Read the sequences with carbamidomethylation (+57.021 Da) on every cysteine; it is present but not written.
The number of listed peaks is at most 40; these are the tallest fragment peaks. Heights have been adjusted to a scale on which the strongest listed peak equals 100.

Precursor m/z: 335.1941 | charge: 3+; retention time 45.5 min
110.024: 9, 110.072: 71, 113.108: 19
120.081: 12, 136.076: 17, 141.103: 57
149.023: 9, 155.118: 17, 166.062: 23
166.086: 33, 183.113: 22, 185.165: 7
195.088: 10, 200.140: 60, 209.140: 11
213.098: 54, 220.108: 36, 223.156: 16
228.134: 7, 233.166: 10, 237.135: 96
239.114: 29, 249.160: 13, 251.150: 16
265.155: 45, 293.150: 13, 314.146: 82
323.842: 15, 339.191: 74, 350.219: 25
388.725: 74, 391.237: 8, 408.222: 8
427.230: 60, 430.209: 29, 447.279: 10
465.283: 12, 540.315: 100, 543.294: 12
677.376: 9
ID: NLVHIITHG
Conf.: 99%
Theoretical neutral mass: 1002.5611 Da
Error: -0.6 ppm
Matched intensity: 66%
Backbone bonds with an ion: 6 of 8
Species: Homo sapiens
Peak identities:
110.024: 9 (n/a), 110.072: 71 (imm H), 113.108: 19 (n/a)
120.081: 12 (n/a), 136.076: 17 (n/a), 141.103: 57 (n/a)
149.023: 9 (n/a), 155.118: 17 (n/a), 166.062: 23 (n/a)
166.086: 33 (n/a), 183.113: 22 (n/a), 185.165: 7 (n/a)
195.088: 10 (y2-18), 200.140: 60 (a2), 209.140: 11 (int. VH-28)
213.098: 54 (y2), 220.108: 36 (n/a), 223.156: 16 (int. HI-28)
228.134: 7 (b2), 233.166: 10 (n/a), 237.135: 96 (int. VH)
239.114: 29 (int. TH), 249.160: 13 (n/a), 251.150: 16 (int. HI)
265.155: 45 (n/a), 293.150: 13 (n/a), 314.146: 82 (y3)
323.842: 15 (n/a), 339.191: 74 (y6^2), 350.219: 25 (int. LVH)
388.725: 74 (y7^2), 391.237: 8 (n/a), 408.222: 8 (n/a)
427.230: 60 (y4), 430.209: 29 (n/a), 447.279: 10 (n/a)
465.283: 12 (int. HIIT), 540.315: 100 (y5), 543.294: 12 (n/a)
677.376: 9 (y6)

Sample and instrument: Organism(s): Homo sapiens. Fragmentation: HCD.